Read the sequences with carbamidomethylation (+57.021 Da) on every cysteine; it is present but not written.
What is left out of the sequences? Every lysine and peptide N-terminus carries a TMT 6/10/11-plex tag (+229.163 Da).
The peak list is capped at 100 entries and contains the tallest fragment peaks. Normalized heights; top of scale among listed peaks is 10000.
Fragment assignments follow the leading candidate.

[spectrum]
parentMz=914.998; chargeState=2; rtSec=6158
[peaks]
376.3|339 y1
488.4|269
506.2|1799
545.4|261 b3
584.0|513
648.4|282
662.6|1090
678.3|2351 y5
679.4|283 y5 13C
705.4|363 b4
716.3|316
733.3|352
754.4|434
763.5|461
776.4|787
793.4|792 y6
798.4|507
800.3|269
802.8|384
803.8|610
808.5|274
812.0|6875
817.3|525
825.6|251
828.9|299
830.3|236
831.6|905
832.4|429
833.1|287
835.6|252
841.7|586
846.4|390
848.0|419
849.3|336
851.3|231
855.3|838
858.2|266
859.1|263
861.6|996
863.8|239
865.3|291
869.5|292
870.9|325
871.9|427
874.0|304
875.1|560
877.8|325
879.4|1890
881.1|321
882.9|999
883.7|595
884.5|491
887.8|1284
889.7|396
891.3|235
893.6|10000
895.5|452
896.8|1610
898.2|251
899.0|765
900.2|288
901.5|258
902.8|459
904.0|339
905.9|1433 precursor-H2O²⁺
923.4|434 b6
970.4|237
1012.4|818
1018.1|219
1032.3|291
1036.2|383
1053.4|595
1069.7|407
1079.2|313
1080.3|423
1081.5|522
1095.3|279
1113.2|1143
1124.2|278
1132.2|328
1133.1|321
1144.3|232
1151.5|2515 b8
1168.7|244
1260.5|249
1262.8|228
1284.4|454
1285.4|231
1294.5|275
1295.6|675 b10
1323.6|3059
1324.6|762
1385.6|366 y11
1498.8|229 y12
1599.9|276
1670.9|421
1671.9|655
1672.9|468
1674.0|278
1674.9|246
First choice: TLTCAFLDSGGTK
P(correct): 90%
Theoretical neutral mass: 1827.9806 Da
Matched intensity: 14%
Backbone bonds with an ion: 9 of 12
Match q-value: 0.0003
Source protein: Serine-protein kinase ATM (ATM, Q13315)
Organism: Homo sapiens
Observed mass: 1827.981 Da
Order not shown by the fragments: A5-F6, S9-G10, G11-T12

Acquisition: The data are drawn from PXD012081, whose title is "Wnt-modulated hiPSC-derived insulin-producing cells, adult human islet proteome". organism=Homo sapiens. Sample details: run type: fraction series; material: hiPSC-derived pancreatic endocrine cells and adult pancreatic islets (mixed in TMT pool); extract: basic pH reversed-phase peptide fraction. The sample was digested using trypsin. For these measurements the instrument was Orbitrap Fusion and fragmentation was done by CID. Expect fragment mass errors of up to 0.5 m/z.